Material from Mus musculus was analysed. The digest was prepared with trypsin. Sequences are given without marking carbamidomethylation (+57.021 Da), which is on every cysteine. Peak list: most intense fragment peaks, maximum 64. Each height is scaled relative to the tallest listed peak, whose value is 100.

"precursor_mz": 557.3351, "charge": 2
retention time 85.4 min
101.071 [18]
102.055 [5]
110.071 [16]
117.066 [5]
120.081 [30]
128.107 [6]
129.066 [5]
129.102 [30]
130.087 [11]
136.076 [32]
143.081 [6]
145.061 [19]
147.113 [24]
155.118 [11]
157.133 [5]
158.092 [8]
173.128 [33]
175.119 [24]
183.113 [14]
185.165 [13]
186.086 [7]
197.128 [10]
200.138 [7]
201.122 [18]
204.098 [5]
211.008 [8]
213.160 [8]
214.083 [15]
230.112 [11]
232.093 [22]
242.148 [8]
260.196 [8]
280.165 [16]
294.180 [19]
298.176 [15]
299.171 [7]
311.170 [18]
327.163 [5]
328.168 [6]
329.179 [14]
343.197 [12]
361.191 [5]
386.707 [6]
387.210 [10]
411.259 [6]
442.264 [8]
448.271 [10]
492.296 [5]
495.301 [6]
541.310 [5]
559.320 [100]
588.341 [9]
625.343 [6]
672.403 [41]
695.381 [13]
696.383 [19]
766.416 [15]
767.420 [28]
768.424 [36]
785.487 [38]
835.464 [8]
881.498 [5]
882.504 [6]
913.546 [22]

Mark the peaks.
y1 (175.119), y5 (559.320), y5 2+ (280.165), y6 (672.403), y7 (785.487), y8 (913.546), b2 (201.122), b3 (329.179), b4 (442.264), y1-NH3 (158.092), y5-H2O (541.310), y8-H2O 2+ (448.271), b2-H2O (183.113), b3-H2O (311.170), a2 (173.128), internal-LPS (298.176), internal-TQL (343.197), internal-LLPS (411.259), Imm-Q (101.071)

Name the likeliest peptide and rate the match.
VTQLLPSISR [99%]

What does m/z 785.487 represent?
That peak, m/z 785.487, is y7: the last 7 residues (LLPSISR), charge 1+.

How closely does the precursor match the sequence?
Since the calculated m/z is 557.3350, the error works out to +0.3 ppm.